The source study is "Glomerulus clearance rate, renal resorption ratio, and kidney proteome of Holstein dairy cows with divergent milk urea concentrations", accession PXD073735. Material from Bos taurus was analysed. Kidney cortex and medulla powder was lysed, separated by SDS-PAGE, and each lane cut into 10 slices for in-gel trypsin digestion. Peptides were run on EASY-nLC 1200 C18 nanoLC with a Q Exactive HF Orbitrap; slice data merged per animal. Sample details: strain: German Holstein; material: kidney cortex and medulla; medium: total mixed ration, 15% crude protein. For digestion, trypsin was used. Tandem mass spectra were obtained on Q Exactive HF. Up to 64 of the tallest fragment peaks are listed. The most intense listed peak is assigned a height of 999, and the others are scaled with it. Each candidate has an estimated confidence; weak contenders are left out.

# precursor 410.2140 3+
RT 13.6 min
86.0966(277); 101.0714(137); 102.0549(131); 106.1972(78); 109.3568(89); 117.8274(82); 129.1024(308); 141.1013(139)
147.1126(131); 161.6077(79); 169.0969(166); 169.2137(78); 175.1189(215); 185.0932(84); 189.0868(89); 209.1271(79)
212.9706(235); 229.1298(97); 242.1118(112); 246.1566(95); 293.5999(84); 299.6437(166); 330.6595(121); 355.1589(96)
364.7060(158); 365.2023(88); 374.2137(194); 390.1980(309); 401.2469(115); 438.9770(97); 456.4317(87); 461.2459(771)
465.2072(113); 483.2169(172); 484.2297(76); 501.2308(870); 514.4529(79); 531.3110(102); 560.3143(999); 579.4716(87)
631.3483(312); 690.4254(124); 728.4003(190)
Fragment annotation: [(560.3143, "y5"), (501.2308, "b5"), (461.2459, "y4"), (631.3483, "y6"), (175.1189, "y1"), (374.2137, "y3"), (728.4003, "y7"), (483.2169, "b5-H2O"), (169.0969, "PA internal"), (364.7060, "y7^2"), (141.1013, "PA-CO internal"), (101.0714, "imm(Q)"), (229.1298, "y2-NH3"), (355.1589, "b4-H2O"), (246.1566, "y2"), (189.0868, "ST internal"), (185.0932, "b2")]
Leading candidate: PSSTQPAVSQAR
Match confidence: confident
Elemental formula: C50H85N17O19 | Monoisotopic mass: 1227.6208 Da | Matched intensity: 59% | Cleavages seen: 8 of 11 | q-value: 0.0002 | Specificity: one end was not made by the enzyme | Order not shown by the fragments: P1-S2, S3-Q5